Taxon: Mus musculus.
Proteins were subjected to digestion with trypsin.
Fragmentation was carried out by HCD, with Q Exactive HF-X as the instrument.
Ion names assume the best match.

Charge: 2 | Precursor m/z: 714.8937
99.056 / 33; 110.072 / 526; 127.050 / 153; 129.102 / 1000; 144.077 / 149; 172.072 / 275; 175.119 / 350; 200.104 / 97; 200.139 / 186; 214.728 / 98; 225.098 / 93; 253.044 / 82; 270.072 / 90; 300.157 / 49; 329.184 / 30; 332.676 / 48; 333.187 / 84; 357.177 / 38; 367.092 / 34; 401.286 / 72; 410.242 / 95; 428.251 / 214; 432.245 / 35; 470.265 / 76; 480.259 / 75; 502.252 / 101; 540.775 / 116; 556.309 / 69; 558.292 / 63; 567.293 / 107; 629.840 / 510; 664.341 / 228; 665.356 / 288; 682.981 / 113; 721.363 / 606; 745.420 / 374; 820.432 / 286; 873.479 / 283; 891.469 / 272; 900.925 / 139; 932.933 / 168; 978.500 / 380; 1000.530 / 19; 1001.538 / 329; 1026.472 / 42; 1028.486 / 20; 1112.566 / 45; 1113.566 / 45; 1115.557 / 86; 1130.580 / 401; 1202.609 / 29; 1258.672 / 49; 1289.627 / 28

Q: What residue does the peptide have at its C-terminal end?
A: R (arginine).

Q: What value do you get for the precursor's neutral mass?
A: Neutral mass = 2 × (m/z − 1.00728) = 1427.773 Da.

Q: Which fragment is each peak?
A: y1+ at 175.119; y3+ at 401.286; y7+ at 745.420; y8+ at 873.479; y9+ at 1001.538; y10+ at 1130.580; y11+ at 1258.672; y11++ at 629.840; y12++ at 665.356; b4+ at 428.251; b5+ at 556.309; y10-H2O+ at 1112.566; b4-H2O+ at 410.242; AKE internal at 329.184; y10-H2O+ isotope at 1113.566

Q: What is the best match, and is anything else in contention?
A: VAKEQQGSAELLR, probability 99%
Probable co-eluting peptide: NGDNNSSNHNGEGNGPSSHSAVGPSFTGR, 4+, precursor 714.31. Ions: b2+ at 172.072; y3+ at 333.187; y4+ at 480.259; y6+ at 664.341; y7+ at 721.363; y8+ at 820.432; y9+ at 891.469; y10+ at 978.500; y11+ at 1115.557; y13+ at 1289.627